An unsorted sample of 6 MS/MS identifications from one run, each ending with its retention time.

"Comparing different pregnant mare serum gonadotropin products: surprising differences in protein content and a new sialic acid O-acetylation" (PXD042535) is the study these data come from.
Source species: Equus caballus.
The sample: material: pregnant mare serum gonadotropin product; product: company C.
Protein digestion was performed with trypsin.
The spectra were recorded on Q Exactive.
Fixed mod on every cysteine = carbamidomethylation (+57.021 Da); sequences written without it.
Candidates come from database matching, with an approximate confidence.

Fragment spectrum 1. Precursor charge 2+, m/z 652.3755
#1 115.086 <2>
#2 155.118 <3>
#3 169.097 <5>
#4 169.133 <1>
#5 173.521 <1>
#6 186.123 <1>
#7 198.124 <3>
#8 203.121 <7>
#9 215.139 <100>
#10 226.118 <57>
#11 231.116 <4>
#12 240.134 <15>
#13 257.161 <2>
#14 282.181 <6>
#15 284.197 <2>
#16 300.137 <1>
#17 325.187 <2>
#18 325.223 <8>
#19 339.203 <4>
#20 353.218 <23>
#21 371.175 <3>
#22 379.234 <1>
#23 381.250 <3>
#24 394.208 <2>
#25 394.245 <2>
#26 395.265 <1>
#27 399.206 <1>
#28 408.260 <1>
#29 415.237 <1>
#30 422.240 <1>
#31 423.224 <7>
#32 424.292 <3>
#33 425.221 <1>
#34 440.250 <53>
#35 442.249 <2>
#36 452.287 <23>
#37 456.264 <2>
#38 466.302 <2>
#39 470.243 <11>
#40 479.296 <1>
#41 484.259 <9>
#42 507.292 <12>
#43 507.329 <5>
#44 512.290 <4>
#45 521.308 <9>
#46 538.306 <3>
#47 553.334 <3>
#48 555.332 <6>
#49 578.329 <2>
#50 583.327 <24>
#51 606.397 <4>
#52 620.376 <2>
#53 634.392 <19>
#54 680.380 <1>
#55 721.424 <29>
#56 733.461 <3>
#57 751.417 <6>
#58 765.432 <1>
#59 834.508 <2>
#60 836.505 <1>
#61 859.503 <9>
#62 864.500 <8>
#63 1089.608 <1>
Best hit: VMPAALPAIPQPV
Assignment confidence: 0.99
Could also be: none close
Marked peaks:
169.10 → internal-PA
198.12 → internal-PQ-CO
203.12 → a2
215.14 → y2
226.12 → internal-PQ
231.12 → b2
240.13 → internal-PAA
282.18 → internal-ALP
300.14 → internal-MPA
325.19 → y3-H2O
339.20 → internal-IPQ
353.22 → internal-PAAL
371.18 → internal-MPAA
379.23 → internal-PAIP
395.27 → internal-LPAI
399.21 → b4
422.24 → y4-H2O
423.22 → y4-NH3
440.25 → y4
442.25 → a5
470.24 → b5
507.29 → internal-PAIPQ
521.31 → internal-PAALPA
553.33 → y5
555.33 → a6
583.33 → b6
680.38 → b7
721.42 → y7
751.42 → b8
834.51 → y8
836.51 → a9
864.50 → b9
1089.61 → b11
tR = 95.3 min

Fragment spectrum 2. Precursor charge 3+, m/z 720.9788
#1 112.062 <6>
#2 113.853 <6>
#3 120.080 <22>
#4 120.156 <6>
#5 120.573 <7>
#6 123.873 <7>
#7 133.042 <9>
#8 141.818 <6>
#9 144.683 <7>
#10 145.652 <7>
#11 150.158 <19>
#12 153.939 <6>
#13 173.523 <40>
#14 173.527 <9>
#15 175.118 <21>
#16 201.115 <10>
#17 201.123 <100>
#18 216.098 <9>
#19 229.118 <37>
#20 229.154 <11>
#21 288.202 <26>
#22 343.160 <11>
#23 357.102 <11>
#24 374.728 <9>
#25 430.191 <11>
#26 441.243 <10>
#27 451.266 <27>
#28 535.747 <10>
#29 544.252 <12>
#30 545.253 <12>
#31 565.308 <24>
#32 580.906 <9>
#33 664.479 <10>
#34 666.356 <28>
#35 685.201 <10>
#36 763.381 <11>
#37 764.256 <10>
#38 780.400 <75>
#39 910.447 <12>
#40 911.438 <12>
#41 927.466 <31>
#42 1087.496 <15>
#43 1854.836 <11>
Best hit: DLNSGDEQTNCFNTNYLR
Assignment confidence: 0.99
Could also be: none close
Marked peaks:
120.08 → Imm-F
133.04 → Imm-C(cam)
175.12 → y1
201.12 → a2
216.10 → internal-TN
229.12 → b2
288.20 → y2
343.16 → b3
430.19 → b4
451.27 → y3
544.25 → y8^2+
565.31 → y4
666.36 → y5
780.40 → y6
910.45 → y7-NH3
927.47 → y7
1087.50 → y8
tR = 65.1 min

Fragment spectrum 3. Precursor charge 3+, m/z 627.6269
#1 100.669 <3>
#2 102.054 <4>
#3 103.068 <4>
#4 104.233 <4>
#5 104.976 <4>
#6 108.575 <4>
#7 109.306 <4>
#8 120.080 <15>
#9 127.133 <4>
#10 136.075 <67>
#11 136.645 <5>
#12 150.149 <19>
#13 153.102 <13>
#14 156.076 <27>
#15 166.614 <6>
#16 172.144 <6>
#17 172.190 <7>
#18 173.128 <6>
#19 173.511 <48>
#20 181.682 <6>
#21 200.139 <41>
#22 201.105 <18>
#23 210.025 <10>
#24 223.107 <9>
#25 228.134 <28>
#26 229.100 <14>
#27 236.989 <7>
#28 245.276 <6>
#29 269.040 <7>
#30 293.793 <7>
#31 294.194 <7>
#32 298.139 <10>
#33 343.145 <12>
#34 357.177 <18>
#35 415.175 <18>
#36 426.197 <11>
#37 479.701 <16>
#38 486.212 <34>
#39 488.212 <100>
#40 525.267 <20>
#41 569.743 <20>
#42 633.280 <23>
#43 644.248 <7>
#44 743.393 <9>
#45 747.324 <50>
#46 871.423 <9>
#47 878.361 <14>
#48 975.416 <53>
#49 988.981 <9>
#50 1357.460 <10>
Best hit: NLESVLSYPMNFACVH
Assignment confidence: 0.99
Could also be: none close
Marked peaks:
102.05 → Imm-E
120.08 → Imm-F
136.08 → Imm-Y
156.08 → y1
200.14 → a2
201.11 → internal-PM-CO
228.13 → b2
229.10 → internal-PM
343.15 → internal-PMN
357.18 → b3
415.18 → y3
426.20 → b4-H2O
479.70 → y8-NH3^2+
486.21 → y4
488.21 → y8^2+
525.27 → b5-H2O
569.74 → y9^2+
633.28 → y5
743.39 → b7
747.32 → y6
878.36 → y7
975.42 → y8
tR = 96.9 min

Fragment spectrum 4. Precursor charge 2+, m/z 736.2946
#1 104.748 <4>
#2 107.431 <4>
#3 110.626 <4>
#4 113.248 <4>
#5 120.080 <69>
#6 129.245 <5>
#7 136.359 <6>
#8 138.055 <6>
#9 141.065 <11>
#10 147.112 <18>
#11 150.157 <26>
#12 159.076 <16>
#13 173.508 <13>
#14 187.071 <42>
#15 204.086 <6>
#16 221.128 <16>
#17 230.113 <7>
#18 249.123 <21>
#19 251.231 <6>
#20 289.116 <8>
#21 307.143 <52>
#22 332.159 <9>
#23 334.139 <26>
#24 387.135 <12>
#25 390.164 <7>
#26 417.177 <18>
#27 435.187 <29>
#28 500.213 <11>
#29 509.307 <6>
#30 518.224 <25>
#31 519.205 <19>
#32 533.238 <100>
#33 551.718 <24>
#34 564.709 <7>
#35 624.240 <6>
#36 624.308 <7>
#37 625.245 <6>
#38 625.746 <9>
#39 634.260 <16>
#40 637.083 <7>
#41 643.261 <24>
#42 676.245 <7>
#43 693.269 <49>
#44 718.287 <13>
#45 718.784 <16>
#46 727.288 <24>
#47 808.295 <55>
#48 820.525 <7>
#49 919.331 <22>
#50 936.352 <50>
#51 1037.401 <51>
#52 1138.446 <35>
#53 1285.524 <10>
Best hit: GEFTTQDCPECK
Assignment confidence: 0.99
Could also be: none close
Marked peaks:
120.08 → Imm-F
147.11 → y1
159.08 → a2
187.07 → b2
221.13 → internal-FT-CO
230.11 → internal-TQ
249.12 → internal-FT
307.14 → y2
334.14 → b3
387.14 → internal-CPE
417.18 → b4-H2O
435.19 → b4
518.22 → b5-H2O
519.21 → y8^2+
533.24 → y4
634.26 → y10-H2O^2+
643.26 → y10^2+
676.25 → y5-NH3
693.27 → y5
727.29 → precursor-H2O^2+
808.30 → y6
919.33 → y7-NH3
936.35 → y7
1037.40 → y8
1138.45 → y9
1285.52 → y10
tR = 23.1 min

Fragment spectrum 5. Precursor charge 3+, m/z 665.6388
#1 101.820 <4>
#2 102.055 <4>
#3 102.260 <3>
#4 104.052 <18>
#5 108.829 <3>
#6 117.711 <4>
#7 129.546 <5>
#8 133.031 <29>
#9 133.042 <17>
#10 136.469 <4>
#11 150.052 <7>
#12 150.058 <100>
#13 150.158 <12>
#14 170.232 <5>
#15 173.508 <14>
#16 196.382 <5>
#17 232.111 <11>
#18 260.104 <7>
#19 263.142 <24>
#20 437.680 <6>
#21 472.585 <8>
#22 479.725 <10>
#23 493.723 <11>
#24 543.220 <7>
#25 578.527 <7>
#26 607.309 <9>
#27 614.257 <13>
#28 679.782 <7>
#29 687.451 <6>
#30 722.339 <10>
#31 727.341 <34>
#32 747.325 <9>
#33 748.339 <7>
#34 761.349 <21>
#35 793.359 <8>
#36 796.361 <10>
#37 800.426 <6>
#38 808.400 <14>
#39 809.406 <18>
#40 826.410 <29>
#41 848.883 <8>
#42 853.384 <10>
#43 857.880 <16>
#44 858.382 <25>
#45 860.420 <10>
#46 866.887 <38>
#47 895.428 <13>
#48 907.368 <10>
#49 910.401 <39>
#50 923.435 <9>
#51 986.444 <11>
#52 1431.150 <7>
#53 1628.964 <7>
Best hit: EFHEAIVCVGMDKSEIM
Assignment confidence: 0.99
Could also be: none close
Marked peaks:
102.06 → a1
104.05 → Imm-M
133.04 → Imm-C(cam)
150.06 → y1
232.11 → internal-VC-CO
260.10 → internal-VC
263.14 → y2
493.72 → b8^2+
543.22 → b4
607.31 → y5
614.26 → b5
722.34 → y6
727.34 → b6
793.36 → b14-H2O^2+
808.40 → b7-H2O
826.41 → b7
853.38 → y7
857.88 → b15-H2O^2+
858.38 → b15-NH3^2+
866.89 → b15^2+
910.40 → y8
923.44 → b16^2+
986.44 → b8
tR = 82.7 min

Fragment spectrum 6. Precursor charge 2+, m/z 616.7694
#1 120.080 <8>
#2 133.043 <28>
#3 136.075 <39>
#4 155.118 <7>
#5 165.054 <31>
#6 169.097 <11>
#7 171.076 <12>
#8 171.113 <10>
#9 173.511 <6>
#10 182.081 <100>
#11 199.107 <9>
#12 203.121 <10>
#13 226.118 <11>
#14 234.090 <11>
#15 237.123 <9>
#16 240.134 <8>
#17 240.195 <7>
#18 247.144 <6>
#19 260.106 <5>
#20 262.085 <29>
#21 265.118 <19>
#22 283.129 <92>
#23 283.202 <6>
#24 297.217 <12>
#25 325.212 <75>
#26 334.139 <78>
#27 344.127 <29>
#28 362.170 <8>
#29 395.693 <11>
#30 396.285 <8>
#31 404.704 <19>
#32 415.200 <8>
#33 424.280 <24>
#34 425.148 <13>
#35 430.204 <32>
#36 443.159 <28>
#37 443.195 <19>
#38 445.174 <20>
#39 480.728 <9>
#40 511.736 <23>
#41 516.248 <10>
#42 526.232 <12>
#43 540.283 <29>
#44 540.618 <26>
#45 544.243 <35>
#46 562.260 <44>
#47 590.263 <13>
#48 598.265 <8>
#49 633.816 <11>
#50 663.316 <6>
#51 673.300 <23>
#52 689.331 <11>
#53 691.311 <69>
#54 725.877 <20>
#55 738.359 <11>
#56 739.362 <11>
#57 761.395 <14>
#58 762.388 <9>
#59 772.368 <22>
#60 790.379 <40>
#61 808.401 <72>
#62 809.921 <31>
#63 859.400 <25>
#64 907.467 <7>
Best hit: TPMDVFVCTY
Assignment confidence: 0.99
Could also be: none close
Marked peaks:
120.08 → Imm-F
133.04 → Imm-C(cam)
136.08 → Imm-Y
171.11 → a2
182.08 → y1
199.11 → b2
265.12 → y2-H2O
283.13 → y2
344.13 → internal-PMD
362.17 → internal-DVF
425.15 → y3-H2O
443.16 → y3
443.20 → internal-PMDV
445.17 → b4
516.25 → a5
526.23 → b5-H2O
544.24 → b5
590.26 → internal-PMDVF
663.32 → a6
673.30 → b6-H2O
689.33 → internal-PMDVFV
691.31 → b6
762.39 → a7
772.37 → b7-H2O
790.38 → b7
tR = 93.8 min